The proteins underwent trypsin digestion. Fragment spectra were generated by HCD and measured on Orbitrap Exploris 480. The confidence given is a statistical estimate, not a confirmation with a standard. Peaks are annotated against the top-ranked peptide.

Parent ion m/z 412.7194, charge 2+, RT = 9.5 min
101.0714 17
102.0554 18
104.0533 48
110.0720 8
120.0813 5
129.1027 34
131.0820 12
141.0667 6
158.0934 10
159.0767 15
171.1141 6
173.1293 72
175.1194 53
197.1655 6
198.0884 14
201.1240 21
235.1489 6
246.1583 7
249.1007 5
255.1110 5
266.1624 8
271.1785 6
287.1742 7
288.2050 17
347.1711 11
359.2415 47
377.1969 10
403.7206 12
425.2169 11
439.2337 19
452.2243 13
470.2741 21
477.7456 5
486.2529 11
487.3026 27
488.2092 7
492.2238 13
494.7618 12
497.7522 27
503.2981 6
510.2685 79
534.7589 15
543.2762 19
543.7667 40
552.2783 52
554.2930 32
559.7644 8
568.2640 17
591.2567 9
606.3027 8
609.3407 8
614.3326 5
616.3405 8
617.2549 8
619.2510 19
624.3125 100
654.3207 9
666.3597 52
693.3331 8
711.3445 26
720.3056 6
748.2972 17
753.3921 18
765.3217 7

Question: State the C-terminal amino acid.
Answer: R, arginine.

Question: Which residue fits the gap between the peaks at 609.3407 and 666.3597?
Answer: Peak-to-peak difference 57.0190; matches glycine (G), residue mass 57.0215.

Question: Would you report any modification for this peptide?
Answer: No, there is none to report.

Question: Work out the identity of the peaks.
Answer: a2+ 131.0820 | b2-H2O+ 141.0667 | y1-NH3+ 158.0934 | b2+ 159.0767 | y1+ 175.1194 | b3-H2O+ 198.0884 | y7++ 377.1969 | y3+ 439.2337 | y4+ 510.2685 | y5+ 609.3407 | y6+ 666.3597 | y7+ 753.3921

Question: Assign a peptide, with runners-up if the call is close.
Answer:
1. ASGVAYTR - 99%
Apparently also in the isolation window: MDRSEEQAIR, 3+, precursor 412.20. Ions: y2+ 288.2050 | y3+ 359.2415 | y4+ 487.3026 | y5+ 616.3405 | b5+ 619.2510 | b6+ 748.2972